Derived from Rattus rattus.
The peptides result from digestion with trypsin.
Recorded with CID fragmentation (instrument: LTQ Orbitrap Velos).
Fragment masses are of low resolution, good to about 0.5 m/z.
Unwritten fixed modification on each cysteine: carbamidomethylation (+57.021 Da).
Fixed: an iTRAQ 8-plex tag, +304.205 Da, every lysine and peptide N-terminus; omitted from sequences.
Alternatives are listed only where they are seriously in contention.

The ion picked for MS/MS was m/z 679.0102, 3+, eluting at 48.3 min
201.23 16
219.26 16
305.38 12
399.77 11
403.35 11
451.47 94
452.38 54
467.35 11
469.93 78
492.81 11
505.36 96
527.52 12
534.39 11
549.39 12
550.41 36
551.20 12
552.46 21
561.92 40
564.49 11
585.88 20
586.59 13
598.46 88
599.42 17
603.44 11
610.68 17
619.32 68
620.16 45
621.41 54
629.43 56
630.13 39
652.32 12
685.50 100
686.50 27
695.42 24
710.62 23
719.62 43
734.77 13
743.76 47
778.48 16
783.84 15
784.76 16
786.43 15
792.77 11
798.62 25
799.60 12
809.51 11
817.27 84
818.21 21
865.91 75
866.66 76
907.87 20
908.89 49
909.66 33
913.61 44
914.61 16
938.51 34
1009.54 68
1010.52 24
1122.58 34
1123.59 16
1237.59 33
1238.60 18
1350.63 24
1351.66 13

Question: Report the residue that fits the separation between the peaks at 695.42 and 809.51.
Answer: They sit 114.09 apart, and that matches asparagine (N) (residue mass 114.04).

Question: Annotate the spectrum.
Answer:
399.77: y4++
451.47: y1
469.93: b6++
505.36: b7++
549.39: y7++
561.92: b8++
598.46: y2
599.42: y2 iso1
619.32: b9++
685.50: y3
686.50: y3 iso1
695.42: b4
710.62: b11-H2O++
719.62: b11++
792.77: y12++ or b12++
798.62: y4
799.60: y4 iso1
809.51: b5
913.61: y5
914.61: y5 iso1
938.51: b6
1009.54: b7
1010.52: b7 iso1
1122.58: b8
1123.59: b8 iso1
1237.59: b9
1238.60: b9 iso1
1350.63: b10
1351.66: b10 iso1

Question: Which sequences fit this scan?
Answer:
1) M[Oxidation]GGENEALDLSM[Oxidation]K (fairly confident)

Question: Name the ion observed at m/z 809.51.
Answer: m/z 809.51 is labelled b5, which refers to the first 5 residues (MGGEN), charge 1+.

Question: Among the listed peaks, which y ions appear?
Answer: y1, y2, y3, y4, y5 and y7.

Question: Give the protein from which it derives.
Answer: Retinoic acid induced 2 (Rai2, D3ZGZ4, Rattus norvegicus), residues 447 to 459.